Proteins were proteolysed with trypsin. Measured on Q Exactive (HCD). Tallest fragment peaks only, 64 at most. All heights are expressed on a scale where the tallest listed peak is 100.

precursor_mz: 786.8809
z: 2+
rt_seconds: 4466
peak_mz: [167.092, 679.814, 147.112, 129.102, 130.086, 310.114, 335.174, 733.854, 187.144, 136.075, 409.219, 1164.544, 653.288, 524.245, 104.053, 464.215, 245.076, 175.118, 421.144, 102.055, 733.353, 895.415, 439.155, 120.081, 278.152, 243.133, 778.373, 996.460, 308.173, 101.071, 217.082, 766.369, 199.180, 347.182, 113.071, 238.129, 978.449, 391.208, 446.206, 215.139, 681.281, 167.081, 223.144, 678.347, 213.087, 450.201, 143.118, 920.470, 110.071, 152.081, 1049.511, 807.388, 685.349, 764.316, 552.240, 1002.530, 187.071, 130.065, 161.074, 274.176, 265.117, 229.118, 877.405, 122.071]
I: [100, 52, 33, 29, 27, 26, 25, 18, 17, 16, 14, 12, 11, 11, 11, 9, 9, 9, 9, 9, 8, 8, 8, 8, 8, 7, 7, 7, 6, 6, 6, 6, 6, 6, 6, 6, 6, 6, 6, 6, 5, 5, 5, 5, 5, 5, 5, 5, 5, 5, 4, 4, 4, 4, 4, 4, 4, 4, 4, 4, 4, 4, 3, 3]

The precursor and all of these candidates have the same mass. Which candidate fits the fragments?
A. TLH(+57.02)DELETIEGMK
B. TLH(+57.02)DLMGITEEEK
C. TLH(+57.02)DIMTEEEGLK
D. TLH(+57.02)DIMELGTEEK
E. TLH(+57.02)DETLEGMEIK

A
b and y ions that find a matching peak: 17 for A, 7 for B, 7 for C, 7 for D and 10 for E.

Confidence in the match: 0.90
Annotated peaks: 102.055 is E immonium; 104.053 is M immonium; 110.071 is H immonium; 129.102 is y1-18; 130.086 is y1-17; 147.112 is y1; 187.071 is internal EG; 187.144 is a2; 215.139 is b2; 217.082 is internal DE-28; 243.133 is internal EL; 245.076 is internal DE; 278.152 is y2; 308.173 is internal LH(+57.02); 310.114 is internal H(+57.02)D; 335.174 is y3; 391.208 is b3-18; 409.219 is b3; 421.144 is internal H(+57.02)DE-18; 439.155 is internal H(+57.02)DE; 446.206 is y4-18; 464.215 is y4; 524.245 is b4; 552.240 is internal LH(+57.02)DE; 653.288 is b5; 678.347 is y6; 679.814 is y11^2+; 766.369 is b6; 778.373 is p-17^2+; 807.388 is y7; 877.405 is b7-18; 895.415 is b7; 920.470 is y8; 978.449 is b8-18; 996.460 is b8; 1049.511 is y9; 1164.544 is y10